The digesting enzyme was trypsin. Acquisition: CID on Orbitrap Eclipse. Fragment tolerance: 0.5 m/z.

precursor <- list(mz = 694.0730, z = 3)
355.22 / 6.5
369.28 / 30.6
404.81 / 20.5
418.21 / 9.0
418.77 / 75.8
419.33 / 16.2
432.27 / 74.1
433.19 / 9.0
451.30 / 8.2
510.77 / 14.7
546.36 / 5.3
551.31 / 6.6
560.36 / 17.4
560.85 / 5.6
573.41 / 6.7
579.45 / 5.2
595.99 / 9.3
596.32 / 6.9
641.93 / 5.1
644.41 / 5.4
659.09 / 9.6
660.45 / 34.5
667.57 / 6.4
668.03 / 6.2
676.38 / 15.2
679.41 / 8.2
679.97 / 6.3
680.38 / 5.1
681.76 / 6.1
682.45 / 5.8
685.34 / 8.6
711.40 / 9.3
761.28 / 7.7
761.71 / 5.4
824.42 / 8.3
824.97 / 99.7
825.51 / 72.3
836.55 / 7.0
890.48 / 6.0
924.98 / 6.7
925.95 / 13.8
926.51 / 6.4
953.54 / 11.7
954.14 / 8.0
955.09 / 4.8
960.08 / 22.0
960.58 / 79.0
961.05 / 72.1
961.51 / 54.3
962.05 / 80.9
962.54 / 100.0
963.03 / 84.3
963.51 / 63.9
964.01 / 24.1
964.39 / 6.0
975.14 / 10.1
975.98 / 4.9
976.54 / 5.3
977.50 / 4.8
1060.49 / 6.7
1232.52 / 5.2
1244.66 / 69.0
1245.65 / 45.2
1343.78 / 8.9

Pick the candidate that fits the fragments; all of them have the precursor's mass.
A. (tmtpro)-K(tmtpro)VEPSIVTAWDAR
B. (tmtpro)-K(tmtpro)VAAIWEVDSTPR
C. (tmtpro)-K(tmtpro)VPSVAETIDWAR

Result: C, (tmtpro)-K(tmtpro)VPSVAETIDWAR. Series b and y, matched ions: 7 for A, 8 for B and 17 for C.

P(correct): 99%
Fragment assignments: 824.97 is b10^2; 418.77 is b2^2; 432.27 is y3; 1244.66 is y11; 1245.65 is y11 iso1; 660.45 is y5 or b7^2; 369.28 is b1^2; 560.36 is b5^2; 510.77 is b4^2; 953.54 is b12^2; 595.99 is b6^2; 711.40 is b8^2; 433.19 is y3 iso1; 1343.78 is y12; 761.28 is y6; 836.55 is b2; 1060.49 is y9; 890.48 is y7